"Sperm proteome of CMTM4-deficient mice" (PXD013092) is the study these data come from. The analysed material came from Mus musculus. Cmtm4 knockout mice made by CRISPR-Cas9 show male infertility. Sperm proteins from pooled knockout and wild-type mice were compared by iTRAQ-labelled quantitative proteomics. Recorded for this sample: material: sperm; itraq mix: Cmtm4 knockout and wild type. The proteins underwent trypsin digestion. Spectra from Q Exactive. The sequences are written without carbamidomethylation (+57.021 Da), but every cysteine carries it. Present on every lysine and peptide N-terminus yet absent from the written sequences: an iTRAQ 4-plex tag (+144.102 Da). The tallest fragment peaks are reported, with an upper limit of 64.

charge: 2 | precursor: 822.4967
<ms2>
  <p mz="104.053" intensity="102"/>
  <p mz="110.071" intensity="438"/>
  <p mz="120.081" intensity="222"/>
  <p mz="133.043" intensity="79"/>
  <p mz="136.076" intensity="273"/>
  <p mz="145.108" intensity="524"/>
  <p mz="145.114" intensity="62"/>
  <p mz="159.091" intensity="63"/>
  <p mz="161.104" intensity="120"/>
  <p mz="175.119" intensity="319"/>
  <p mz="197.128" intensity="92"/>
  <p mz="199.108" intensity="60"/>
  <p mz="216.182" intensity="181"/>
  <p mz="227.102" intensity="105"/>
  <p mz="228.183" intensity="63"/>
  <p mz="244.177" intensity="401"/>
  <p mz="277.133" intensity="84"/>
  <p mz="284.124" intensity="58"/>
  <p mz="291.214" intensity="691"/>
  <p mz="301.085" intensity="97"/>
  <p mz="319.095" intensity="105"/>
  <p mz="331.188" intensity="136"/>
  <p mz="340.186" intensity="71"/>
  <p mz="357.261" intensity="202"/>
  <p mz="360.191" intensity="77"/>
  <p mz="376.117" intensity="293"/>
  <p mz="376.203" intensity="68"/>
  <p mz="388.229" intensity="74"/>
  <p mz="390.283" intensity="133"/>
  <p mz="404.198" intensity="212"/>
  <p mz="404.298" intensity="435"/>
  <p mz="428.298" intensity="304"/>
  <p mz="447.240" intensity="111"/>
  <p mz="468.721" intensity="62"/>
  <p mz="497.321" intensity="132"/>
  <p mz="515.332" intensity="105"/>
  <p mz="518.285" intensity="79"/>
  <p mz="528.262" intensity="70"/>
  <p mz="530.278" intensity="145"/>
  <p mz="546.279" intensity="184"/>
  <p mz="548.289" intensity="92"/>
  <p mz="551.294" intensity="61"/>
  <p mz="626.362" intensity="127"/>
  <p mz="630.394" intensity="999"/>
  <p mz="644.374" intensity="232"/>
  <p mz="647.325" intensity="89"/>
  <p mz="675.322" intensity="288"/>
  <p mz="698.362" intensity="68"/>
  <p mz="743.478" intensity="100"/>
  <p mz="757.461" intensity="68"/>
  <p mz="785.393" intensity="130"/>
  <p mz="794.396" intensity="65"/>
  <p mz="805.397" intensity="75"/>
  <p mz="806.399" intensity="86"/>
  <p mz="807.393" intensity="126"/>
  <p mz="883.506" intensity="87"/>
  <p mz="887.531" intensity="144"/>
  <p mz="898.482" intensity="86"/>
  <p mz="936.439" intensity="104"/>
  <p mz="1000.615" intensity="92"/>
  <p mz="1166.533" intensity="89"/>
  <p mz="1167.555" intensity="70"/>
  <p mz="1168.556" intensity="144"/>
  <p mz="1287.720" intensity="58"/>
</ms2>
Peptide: VIASELGSLPELK
Confidence: 99%
Lower-ranked matches: nothing close
Mods: only the fixed ones | Chemical formula: C69[13C]6H130N16[15N]2O22 | Organism: Mus musculus | Observed mass: 1642.979 Da
Fragment matches:
- tag ion, 145.108
- int. PE-CO, 199.108
- a1, 216.182
- int. PE, 227.102
- b1, 244.177
- y1, 291.214
- int. LPE, 340.186
- b2, 357.261
- y2, 404.298
- b3, 428.298
- b4-H2O, 497.321
- b4, 515.332
- b5-H2O, 626.362
- y4, 630.394
- b5, 644.374
- y5, 743.478
- b6, 757.461
- b8-H2O, 883.506
- y7, 887.531
- y8, 1000.615
- y11, 1287.720